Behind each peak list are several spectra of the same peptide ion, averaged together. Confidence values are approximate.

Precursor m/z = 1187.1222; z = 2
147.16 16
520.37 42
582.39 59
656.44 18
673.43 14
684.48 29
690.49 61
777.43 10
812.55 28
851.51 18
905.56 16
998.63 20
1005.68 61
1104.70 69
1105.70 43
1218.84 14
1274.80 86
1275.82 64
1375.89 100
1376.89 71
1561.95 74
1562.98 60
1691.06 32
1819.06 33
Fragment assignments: 147.16 -> y(1); 520.37 -> y(4); 690.49 -> y(6); 1005.68 -> y(9); 1104.70 -> y(10); 1274.80 -> y(12); 1375.89 -> y(13); 1561.95 -> y(14); 684.48 -> b(7); 812.55 -> b(8); 998.63 -> b(9); 673.43 -> y(6)-NH3; 656.44 -> a(7); 1105.70 -> y(10) isotope; 1275.82 -> y(12) isotope; 1376.89 -> y(13) isotope; 1562.98 -> y(14) isotope
Possible peptides:
* TEPVEGAQWTGIVTTIAVEMLK: fairly confident
Modified residues: none; Elemental formula: C106H173N25O34S; Monoisotopic mass: 2372.2297 Da; Intensity explained: 82%; Bonds covered: 9 of 21

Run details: The sample is from Zea mays. The experiment used HCD for fragmentation. Expect fragment mass errors of up to 0.5 m/z.